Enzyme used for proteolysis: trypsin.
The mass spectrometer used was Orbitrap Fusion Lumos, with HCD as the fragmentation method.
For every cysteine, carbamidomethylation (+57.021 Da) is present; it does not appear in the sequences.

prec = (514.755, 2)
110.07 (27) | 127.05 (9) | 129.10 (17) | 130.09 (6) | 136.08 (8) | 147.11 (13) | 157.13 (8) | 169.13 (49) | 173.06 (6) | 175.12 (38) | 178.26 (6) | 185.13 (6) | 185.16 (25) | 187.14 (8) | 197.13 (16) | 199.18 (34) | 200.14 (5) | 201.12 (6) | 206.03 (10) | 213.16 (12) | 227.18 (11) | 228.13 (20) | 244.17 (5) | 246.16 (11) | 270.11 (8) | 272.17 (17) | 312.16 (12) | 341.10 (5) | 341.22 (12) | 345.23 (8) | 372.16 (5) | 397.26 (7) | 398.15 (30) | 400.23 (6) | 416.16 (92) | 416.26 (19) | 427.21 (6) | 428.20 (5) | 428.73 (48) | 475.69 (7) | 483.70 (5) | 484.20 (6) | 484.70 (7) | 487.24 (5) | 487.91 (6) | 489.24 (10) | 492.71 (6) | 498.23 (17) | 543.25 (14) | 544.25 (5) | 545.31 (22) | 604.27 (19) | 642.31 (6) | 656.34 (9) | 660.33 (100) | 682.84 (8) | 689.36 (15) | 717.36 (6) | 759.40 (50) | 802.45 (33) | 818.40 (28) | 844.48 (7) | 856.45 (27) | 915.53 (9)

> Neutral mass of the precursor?
Taking the proton mass 1.00728 off the m/z and then multiplying by 2 gives 1027.495 Da.

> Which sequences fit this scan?
GDPVDEAGLR
Confidence: secure, 99%

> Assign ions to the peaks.
b2+ at 173.06 | y1+ at 175.12 | b3+ at 270.11 | int. DPV at 312.16 | y3+ at 345.23 | y8++ at 428.73 | b5+ at 484.20 | y5+ at 545.31 | y6+ at 660.33 | y7+ at 759.40 | y8+ at 856.45